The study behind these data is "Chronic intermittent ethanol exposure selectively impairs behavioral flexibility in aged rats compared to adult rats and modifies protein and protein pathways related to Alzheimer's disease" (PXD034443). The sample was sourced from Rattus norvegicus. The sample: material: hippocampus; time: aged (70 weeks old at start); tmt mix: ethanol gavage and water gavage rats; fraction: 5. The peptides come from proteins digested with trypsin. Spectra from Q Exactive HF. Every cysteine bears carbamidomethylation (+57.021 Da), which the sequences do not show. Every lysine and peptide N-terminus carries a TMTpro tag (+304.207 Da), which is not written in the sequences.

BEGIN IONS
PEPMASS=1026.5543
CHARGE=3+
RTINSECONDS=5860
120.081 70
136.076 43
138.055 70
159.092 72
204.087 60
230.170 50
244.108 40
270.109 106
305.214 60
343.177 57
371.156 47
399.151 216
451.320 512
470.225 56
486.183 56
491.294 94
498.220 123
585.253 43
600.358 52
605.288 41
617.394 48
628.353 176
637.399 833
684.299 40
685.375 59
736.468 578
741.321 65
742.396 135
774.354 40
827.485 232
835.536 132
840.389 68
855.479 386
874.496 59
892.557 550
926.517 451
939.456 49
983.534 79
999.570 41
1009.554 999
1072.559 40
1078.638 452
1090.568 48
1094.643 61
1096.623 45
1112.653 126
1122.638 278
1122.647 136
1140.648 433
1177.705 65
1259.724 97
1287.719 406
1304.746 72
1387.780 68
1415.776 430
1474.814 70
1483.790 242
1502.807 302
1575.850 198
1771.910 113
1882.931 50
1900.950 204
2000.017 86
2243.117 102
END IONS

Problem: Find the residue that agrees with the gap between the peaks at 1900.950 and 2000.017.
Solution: The two peaks differ by 99.067; this matches valine (V), residue mass 99.068.

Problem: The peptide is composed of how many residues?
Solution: Length: 22 residues.

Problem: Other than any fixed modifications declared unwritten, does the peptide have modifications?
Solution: No, none to report.

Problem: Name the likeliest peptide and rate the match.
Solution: WHGGIATIFQSPGDEVWGVVWK, 0.99

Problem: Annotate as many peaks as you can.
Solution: y1 (451.320); y2 (637.399); y3 (736.468); y4 (835.536); y5 (892.557); y6 (1078.638); y7 (1177.705); y11 (1575.850); b1 (491.294); b2 (628.353); b3 (685.375); b4 (742.396); b5 (855.479); b6 (926.517); b8 (1140.648); b9 (1287.719); b10 (1415.776); b11 (1502.807); b14 (1771.910); b15 (1900.950); b16 (2000.017); b18 (2243.117); b7-H2O (1009.554); b8-H2O (1122.638); b15-H2O (1882.931); a2 (600.358); a5 (827.485); a8 (1112.653); a9 (1259.724); a10 (1387.780); a11 (1474.814); internal WG (244.108); internal PGD (270.109); internal VWG (343.177); internal PGDE (399.151); internal PGDEV (498.220); internal PGDEVW (684.299); imm F (120.081); imm W (159.092); tag ion (305.214)

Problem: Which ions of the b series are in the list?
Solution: b1, b2, b3, b4, b5, b6, b8, b9, b10, b11, b14, b15, b16 and b18.

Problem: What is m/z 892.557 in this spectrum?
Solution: m/z 892.557 is labelled y5, which refers to the last 5 residues (GVVWK), charge 1+.

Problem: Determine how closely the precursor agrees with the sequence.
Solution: The error is -0.3 ppm, given a calculated m/z of 1026.5546.